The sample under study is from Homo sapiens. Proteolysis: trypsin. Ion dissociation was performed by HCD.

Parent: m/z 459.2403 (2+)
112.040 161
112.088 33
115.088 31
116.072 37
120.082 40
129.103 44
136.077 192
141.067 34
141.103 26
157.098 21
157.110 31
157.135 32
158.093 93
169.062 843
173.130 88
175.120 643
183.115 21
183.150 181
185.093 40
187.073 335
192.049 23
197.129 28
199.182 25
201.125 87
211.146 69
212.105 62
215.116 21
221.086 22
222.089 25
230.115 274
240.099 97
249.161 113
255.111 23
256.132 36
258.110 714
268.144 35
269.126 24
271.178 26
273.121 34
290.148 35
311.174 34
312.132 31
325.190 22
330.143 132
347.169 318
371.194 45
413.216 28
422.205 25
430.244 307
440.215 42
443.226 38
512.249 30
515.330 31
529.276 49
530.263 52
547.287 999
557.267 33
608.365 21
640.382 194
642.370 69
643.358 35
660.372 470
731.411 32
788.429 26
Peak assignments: 112.088 imm(R-NH3), 157.110 y1-H2O, 158.093 y1-NH3, 169.062 b2-H2O, 173.130 internal LS-CO, 175.120 y1, 183.115 internal LS-H2O, 187.073 b2, 201.125 internal LS, 230.115 a3, 240.099 b3-H2O, 258.110 b3, 273.121 y2-NH3, 290.148 y2, 330.143 y3-NH3, 347.169 y3, 371.194 b4, 440.215 b5-H2O, 443.226 y4-NH3, 529.276 y5-H2O, 530.263 y5-NH3, 547.287 y5, 660.372 y6, 731.411 y7, 788.429 y8
Interpretation: (+42.01)-SGALSIGDR
Posterior probability: 99%
Modifications: acetylation on the N-terminus; Chemical formula: C37H64N12O15; Calculated monoisotopic mass: 916.4614 Da; Backbone bonds with an ion: 7 of 8; From protein: Amyloid-beta A4 precursor protein-binding family A member 3 (APBA3, O96018); Order taken from the database: S5-I6